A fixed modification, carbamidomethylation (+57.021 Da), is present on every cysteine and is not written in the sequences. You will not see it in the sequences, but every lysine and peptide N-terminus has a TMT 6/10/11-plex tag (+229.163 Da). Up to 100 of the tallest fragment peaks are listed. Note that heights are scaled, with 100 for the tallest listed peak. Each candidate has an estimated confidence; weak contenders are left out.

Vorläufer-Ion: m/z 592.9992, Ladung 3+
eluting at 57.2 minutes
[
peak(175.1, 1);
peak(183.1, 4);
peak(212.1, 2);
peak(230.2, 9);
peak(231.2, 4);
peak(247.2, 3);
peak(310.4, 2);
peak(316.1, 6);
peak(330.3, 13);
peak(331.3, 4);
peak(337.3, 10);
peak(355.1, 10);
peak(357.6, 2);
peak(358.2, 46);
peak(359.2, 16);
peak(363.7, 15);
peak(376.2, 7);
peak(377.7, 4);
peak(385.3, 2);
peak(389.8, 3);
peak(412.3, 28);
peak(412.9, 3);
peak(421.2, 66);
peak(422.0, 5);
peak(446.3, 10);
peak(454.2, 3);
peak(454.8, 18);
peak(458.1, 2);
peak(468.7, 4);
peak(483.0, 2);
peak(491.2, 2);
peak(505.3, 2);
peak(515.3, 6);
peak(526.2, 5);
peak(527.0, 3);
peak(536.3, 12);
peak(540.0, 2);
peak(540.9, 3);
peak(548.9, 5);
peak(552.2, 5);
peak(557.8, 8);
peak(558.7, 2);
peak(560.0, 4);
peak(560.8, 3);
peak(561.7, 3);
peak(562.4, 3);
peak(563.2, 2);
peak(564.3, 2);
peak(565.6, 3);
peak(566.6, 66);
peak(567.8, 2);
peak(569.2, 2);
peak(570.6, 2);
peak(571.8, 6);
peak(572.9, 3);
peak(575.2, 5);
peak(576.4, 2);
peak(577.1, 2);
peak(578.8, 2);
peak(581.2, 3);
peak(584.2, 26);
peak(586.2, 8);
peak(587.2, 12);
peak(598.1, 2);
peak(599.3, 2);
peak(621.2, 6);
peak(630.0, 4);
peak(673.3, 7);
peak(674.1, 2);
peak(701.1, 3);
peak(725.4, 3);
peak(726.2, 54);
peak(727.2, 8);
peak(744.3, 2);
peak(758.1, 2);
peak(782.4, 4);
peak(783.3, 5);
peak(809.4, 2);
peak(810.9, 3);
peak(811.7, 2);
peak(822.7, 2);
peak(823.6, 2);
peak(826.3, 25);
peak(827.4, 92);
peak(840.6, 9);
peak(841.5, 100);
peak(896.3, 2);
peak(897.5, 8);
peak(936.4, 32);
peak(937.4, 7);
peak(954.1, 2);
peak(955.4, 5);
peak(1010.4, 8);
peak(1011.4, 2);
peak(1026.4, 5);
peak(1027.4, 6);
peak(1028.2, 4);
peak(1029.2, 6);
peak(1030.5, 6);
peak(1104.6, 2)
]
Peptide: DLGPNPIPAHCK - 99%
Mass error: -0.0 ppm; Intensity explained: 43%; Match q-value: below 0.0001; Source protein: Protocadherin 17 (Pcdh17, Q5HZI5); Organism: Mus musculus; Measured neutral mass: 1775.976 Da
Fragment ions: y5 841.5 | y5 2+ 421.2 | b5 726.2 | y1-H2O 358.2 | b7 936.4 | b6 2+ 412.3 | b5 2+ or y4-H2O 2+ 363.7 | y2 536.3 | parent-H2O 3+ 587.2 | y3 2+ 337.3 | b5 M+1 727.2 | y1 376.2 | y3 673.3 | b7 M+1 937.4 | b3 515.3 | b9 1104.6 | y3 M+1 674.1

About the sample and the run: Species of origin: Mus musculus. Digestion enzyme: trypsin. Note that fragmentation was by CID. Fragment m/z values are accurate only to about 0.5.